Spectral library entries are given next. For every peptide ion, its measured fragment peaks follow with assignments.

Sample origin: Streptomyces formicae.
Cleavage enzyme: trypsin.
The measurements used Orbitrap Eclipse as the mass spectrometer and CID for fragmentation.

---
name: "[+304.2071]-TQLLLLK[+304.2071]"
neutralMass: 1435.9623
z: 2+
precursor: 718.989
mz: [406.17, 451.32, 534.32, 550.69, 564.40, 567.25, 580.49, 647.41, 648.39, 654.00, 658.35, 669.28, 674.81, 676.19, 677.52, 678.41, 681.52, 682.29, 683.18, 684.05, 688.19, 691.34, 692.39, 692.95, 694.32, 696.84, 698.08, 701.14, 701.48, 702.30, 703.07, 703.54, 703.96, 705.91, 707.27, 707.83, 709.26, 709.90, 710.57, 760.50, 761.42, 765.47, 774.28, 790.58, 873.60, 903.65, 912.37, 986.67, 987.54, 997.92, 999.97, 1000.50, 1031.66, 1132.68, 1204.72, 1207.67, 1275.85, 1276.85, 1277.81, 1278.84, 1279.78, 1280.82, 1281.80, 1282.84]
relInt: [145, 999, 109, 86, 653, 78, 76, 297, 147, 88, 127, 184, 95, 95, 673, 155, 90, 100, 137, 308, 106, 94, 170, 256, 95, 85, 97, 138, 87, 73, 72, 121, 103, 80, 197, 85, 76, 324, 356, 700, 134, 106, 72, 393, 768, 207, 72, 705, 130, 79, 90, 120, 300, 124, 78, 186, 235, 797, 268, 200, 606, 473, 519, 528]
annotation: [null, "y1", "b2", null, "y2", null, null, "b3", null, null, null, null, null, null, null, null, null, null, null, null, null, null, null, null, null, null, null, null, null, null, null, null, null, null, null, null, null, null, null, "b4", null, null, null, "y4", "b5", "y5", null, "b6", null, null, null, null, null, null, null, null, null, null, null, null, null, null, null, null]
Conf.: 99%

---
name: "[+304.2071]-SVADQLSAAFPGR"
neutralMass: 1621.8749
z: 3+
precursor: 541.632
mz: [228.08, 288.14, 312.17, 329.18, 330.01, 339.13, 339.80, 342.16, 347.61, 353.19, 401.29, 403.17, 403.70, 409.67, 410.18, 427.28, 451.15, 455.29, 459.17, 459.76, 460.31, 468.06, 476.26, 477.25, 481.21, 485.12, 491.29, 494.31, 494.86, 503.30, 506.51, 509.32, 515.73, 526.29, 529.08, 529.43, 529.78, 532.80, 533.31, 535.61, 547.30, 548.34, 557.37, 562.34, 565.38, 574.32, 612.39, 618.35, 628.41, 635.48, 647.83, 648.38, 677.43, 682.35, 705.39, 706.33, 741.48, 795.43, 805.44, 806.43, 818.44, 855.51, 912.58, 918.52]
relInt: [35, 26, 23, 315, 20, 27, 26, 64, 33, 22, 69, 155, 55, 43, 26, 50, 132, 168, 57, 905, 115, 38, 712, 111, 24, 20, 32, 276, 108, 395, 40, 38, 32, 87, 31, 48, 999, 65, 88, 94, 546, 115, 181, 49, 83, 923, 21, 241, 264, 34, 332, 93, 34, 43, 526, 138, 51, 24, 193, 36, 52, 113, 50, 28]
annotation: [null, null, "y3-NH3", null, null, null, null, null, null, "y7^2", null, null, null, null, null, null, null, null, null, null, null, null, "y4", null, null, null, null, null, null, null, null, null, null, null, null, null, null, null, null, "prec-H2O^3", "y5", null, null, "b3", null, null, null, "y6", null, null, null, null, null, null, "y7", null, null, null, "b5", null, "y8", null, null, "b6"]
Conf.: 99%